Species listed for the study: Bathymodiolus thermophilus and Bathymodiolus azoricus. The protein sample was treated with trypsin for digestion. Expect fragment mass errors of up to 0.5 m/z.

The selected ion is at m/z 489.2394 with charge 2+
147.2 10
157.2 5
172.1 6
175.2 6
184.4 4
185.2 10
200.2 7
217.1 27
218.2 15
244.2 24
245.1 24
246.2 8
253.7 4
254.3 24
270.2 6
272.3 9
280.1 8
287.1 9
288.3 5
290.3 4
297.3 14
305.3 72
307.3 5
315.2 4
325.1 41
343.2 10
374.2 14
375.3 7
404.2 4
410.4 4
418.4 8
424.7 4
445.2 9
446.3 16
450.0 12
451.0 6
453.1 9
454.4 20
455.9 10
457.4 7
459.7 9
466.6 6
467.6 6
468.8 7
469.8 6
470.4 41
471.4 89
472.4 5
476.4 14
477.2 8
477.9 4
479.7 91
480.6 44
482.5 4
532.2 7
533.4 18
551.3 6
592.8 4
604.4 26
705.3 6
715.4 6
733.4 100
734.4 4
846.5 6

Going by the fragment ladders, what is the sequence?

Charge 2+ and m/z 489.2394 put the neutral mass of the precursor at 976.464 Da.

y ladder, read from the C-terminal end, beginning with water plus a proton (19.018):
y1 175.2: +156.2 = R
y2 290.3: +115.1 = D
y ion 446.3: +156.0 = perhaps R, or G + V (order unknown)
y ion 533.4: +87.1 = S
y ion 604.4: +71.0 = A
y ion 733.4: +129.0 = E
y ion 846.5: +113.1 = L/I
From: last y ion; to: whole peptide (MH+); difference: 131.0 = M

b fragments, read from the N-terminus, starting with one proton (1.007):
b ion 374.2: +373.2 = a gap, left open
b ion 445.2: +71.0 = A
b ion 532.2: +87.0 = S

Together the steps give MLEAS[156.0 Da]DR, with each open stretch written as its mass. L stands for leucine or isoleucine, which have the same mass.

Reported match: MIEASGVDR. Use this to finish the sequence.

156.0: GV, 156.090 by calculation
Total: 976.465 Da calculated, 976.464 Da from the precursor.

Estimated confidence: high, 99%
Peaks accounted for: y1-H2O 157.2; y1 175.2; a2 217.1; y2 290.3; b3 374.2; b4 445.2; y4 446.3; b5 532.2; y5 533.4; y6 604.4; y7-H2O 715.4; y7 733.4; y7 iso1 734.4; y8 846.5